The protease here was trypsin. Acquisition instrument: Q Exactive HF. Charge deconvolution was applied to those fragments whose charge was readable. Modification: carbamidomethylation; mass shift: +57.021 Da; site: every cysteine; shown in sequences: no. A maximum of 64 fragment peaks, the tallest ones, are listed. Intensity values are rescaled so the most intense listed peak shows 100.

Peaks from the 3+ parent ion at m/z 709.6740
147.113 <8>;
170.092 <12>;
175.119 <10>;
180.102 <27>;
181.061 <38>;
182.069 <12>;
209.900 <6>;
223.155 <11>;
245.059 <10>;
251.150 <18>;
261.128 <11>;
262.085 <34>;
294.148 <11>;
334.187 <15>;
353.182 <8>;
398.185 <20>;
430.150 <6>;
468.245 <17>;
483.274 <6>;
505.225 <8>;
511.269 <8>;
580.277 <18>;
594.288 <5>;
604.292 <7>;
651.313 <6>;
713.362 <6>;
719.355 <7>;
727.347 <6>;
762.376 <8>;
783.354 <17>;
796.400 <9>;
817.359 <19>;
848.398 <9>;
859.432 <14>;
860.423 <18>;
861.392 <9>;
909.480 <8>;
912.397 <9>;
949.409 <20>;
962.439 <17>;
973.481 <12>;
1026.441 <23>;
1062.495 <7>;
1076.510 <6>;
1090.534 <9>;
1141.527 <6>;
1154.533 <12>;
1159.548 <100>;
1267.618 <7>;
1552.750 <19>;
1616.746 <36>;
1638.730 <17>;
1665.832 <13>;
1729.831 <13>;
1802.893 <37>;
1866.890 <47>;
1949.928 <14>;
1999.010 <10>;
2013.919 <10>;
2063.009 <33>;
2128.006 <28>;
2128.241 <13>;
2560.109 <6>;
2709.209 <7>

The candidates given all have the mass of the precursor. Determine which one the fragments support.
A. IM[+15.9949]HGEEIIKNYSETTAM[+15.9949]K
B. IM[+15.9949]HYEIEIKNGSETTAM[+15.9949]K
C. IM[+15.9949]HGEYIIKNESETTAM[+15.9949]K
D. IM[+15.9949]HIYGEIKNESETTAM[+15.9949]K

D: IM[+15.9949]HIYGEIKNESETTAM[+15.9949]K.

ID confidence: 0.99
Peak identities:
m/z 1866.890: y16
m/z 1802.893: y16-CH4SO
m/z 1616.746: y14
m/z 1026.441: y9
m/z 398.185: b3
m/z 1552.750: y14-CH4SO
m/z 783.354: y7
m/z 962.439: y9-CH4SO
m/z 334.187: b3-CH4SO
m/z 1949.928: y17-CH4SO
m/z 1665.832: y15-CH4SO
m/z 1729.831: y15
m/z 1154.533: y10
m/z 973.481: b8
m/z 261.128: b2
m/z 294.148: y2
m/z 2013.919: y17
m/z 848.398: y8-CH4SO
m/z 1090.534: y10-CH4SO
m/z 796.400: b7-CH4SO
m/z 912.397: y8
m/z 511.269: b4
m/z 909.480: b8-CH4SO
m/z 147.113: y1
m/z 1267.618: y11
m/z 719.355: y7-CH4SO
m/z 483.274: a4
m/z 727.347: y13++